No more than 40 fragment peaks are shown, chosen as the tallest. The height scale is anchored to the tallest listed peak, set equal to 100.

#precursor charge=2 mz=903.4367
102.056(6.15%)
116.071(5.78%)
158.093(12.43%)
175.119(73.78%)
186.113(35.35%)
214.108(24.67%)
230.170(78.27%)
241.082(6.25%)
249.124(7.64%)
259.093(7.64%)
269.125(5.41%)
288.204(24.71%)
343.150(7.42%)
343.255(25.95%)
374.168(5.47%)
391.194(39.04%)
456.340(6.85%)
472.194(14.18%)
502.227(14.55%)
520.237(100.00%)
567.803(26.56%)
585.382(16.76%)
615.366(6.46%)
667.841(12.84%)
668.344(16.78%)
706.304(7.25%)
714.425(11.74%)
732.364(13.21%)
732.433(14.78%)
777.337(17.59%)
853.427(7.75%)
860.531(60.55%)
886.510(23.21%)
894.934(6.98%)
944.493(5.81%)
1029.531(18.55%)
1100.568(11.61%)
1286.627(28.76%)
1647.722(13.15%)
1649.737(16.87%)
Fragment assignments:
  175.119 y1 +R
  391.194 y3 +SE
  520.237 y4 +E
  706.304 y6 +AD
  777.337 y7 +A
  343.255 b1 +[+229.1629]-L
  1029.531 b6
  1100.568 b7 +A
  1286.627 b9 +AD
  158.093 y1-NH3
  374.168 y3-NH3
  502.227 y4-H2O
  241.082 internal EE-H2O
  259.093 internal EE
  102.056 imm(E)
  230.170 tag ion
Possible identities:
#1 [+229.1629]-LEEAEK[+100.0160]AADESER [0.90]
Chemical formula: C71[13C]4H121N18[15N]O32; Calculated monoisotopic mass: 1804.8530 Da; Precursor mass error: +3.3 ppm; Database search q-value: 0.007

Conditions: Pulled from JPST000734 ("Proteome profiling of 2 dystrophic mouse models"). Species of origin: Mus musculus. Conditions of this sample: strain: C57BL/6 background; material: tibialis anterior muscle; health: mixed: healthy and Duchenne muscular dystrophy models; time: 80 weeks of age; multiplexed genotypes: wild type, mdx, mdx52 (3 mice each); fraction: IEF fraction 02. Digested with trypsin. Recorded with HCD fragmentation (instrument: Q Exactive).